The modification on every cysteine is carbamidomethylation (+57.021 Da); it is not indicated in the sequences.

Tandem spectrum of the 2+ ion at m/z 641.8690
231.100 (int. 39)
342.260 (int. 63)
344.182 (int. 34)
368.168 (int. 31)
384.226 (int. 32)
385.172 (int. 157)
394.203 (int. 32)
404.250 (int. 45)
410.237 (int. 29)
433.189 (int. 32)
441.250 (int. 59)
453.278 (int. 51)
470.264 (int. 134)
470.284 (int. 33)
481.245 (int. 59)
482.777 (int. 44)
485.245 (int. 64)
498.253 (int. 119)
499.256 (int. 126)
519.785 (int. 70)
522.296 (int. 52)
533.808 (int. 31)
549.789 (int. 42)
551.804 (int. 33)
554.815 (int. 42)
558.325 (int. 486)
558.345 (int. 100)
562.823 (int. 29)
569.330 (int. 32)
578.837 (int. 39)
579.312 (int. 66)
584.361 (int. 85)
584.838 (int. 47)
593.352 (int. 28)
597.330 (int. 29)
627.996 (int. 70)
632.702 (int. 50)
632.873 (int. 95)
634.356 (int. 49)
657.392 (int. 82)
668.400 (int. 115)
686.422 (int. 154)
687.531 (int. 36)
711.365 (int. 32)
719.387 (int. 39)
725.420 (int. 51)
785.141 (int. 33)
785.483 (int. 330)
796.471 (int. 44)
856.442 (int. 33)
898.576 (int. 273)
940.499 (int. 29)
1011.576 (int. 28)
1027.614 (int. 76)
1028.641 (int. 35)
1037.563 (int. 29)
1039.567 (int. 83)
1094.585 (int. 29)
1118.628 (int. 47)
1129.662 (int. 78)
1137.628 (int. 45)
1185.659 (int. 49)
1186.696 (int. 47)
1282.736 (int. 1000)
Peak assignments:
m/z 404.25: y4
m/z 558.33: y6 +PG
m/z 686.42: y7 +K
m/z 785.48: y8 +V
m/z 898.58: y9 +L
m/z 1027.61: y10 +E
m/z 593.35: y12++ +GT
m/z 385.17: b4
m/z 498.25: b5 +L
m/z 597.33: b6 +V
m/z 725.42: b7 +K
m/z 1037.56: b11
m/z 584.84: y12-NH3++
m/z 579.31: b6-H2O
m/z 1118.63: b12-H2O
m/z 470.26: a5
m/z 569.33: a6
m/z 632.87: prec-H2O++
m/z 1282.74: prec
m/z 344.18: int TEL
Candidates:
  PGTELVKPGASVK [99%]
Mods: none; Calculated monoisotopic mass: 1281.7293 Da; Error: -4.5 ppm; Share of listed intensity explained: 59%; Cleavages seen: 8 of 12; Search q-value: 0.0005; Precursor neutral mass: 1281.723 Da

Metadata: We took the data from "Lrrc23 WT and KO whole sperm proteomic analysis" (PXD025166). In terms of species, the sample is from Mus musculus. Experimental condition: material: sperm; genotype: Lrrc23 knockout; extract: urea lysate, trypsin digest. Proteins were digested with trypsin. MS instrument: timsTOF Pro.